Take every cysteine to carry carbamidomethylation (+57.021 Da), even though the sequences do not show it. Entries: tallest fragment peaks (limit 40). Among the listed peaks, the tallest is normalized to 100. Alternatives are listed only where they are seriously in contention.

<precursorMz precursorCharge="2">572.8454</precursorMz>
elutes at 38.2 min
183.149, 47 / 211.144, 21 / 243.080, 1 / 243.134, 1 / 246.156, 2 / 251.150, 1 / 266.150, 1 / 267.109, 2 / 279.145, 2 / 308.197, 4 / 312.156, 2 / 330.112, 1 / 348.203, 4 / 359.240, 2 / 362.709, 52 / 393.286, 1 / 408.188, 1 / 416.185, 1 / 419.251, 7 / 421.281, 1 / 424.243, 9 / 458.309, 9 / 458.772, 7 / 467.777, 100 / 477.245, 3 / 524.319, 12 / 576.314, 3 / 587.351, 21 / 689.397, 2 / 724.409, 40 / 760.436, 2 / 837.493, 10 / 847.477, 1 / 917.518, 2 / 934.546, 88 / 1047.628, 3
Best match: PLPIHEVIAR
Confidence in the match: very high
Alternative assignments: nothing close
Formula: C53H89N15O13
Calculated mass: 1143.6764 Da
Intensity explained: 95%
Backbone bonds with an ion: 8 of 9
From protein: methylcrotonoyl-CoA carboxylase (CTHT_0013320, G0S1E6)
Species: Chaetomium thermophilum
Precursor neutral mass: 1143.676 Da
Peptide ends: one end was not made by the enzyme
Peak assignments: 183.15 -> a2; 211.14 -> b2; 246.16 -> y2; 251.15 -> int IH; 267.11 -> int HE; 308.20 -> b3; 348.20 -> int PIH; 359.24 -> y3; 362.71 -> y6++; 393.29 -> a4; 419.25 -> y7++; 421.28 -> b4; 458.31 -> y4; 458.77 -> y8-H2O++; 467.78 -> y8++; 477.25 -> int PIHE; 524.32 -> y9++; 576.31 -> int PIHEV; 587.35 -> y5; 689.40 -> int PIHEVI; 724.41 -> y6; 837.49 -> y7; 917.52 -> y8-NH3; 934.55 -> y8; 1047.63 -> y9

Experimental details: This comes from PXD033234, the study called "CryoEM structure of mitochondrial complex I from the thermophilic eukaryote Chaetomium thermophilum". The origin of the sample is Thermochaetoides thermophila. The sample: material: purified mitochondrial complex I. The digest was prepared with trypsin. Peptides were fragmented with HCD and the spectra were recorded on Orbitrap Fusion Lumos.